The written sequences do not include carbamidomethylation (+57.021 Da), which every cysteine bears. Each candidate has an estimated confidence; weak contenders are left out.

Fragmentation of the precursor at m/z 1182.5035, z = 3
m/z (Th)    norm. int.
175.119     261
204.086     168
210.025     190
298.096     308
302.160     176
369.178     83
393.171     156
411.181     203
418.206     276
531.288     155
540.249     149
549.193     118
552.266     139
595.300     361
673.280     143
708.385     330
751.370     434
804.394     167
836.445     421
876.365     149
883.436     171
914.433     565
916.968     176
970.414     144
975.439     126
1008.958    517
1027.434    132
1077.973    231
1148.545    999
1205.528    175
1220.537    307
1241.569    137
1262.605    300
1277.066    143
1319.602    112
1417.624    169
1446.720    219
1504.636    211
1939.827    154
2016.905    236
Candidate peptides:
#1 FDNGDCGDLLGEVTIEDCCLNPHYGYIGADR (prob. 90%)
PTMs: only the fixed ones
Elemental formula: C149H221N41O54S3
Calculated monoisotopic mass: 3544.4970 Da
Mass error: -2.3 ppm
Backbone bonds with an ion: 9 of 30
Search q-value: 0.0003
Assignments:
| m/z | ion |
|---|---|
| 175.119 | y1 |
| 418.206 | y4 |
| 531.288 | y5 |
| 549.193 | b5 |
| 751.370 | y7 |
| 914.433 | y8 |
| 970.414 | y16²⁺ |
| 1148.545 | y10 |
| 1262.605 | y11 |
| 1939.827 | y16 |

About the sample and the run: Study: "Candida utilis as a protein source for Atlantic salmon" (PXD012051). The sample analysed here came from Salmo salar. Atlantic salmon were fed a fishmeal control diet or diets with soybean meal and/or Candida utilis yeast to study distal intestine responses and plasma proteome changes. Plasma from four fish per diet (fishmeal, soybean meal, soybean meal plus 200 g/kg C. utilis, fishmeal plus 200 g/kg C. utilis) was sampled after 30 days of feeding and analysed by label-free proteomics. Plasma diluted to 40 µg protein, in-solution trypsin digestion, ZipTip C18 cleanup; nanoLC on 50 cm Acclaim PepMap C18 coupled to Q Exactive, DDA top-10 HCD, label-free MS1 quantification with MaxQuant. Experimental condition: material: blood plasma. Proteolysis was carried out with trypsin. Instrument for these spectra: Q Exactive.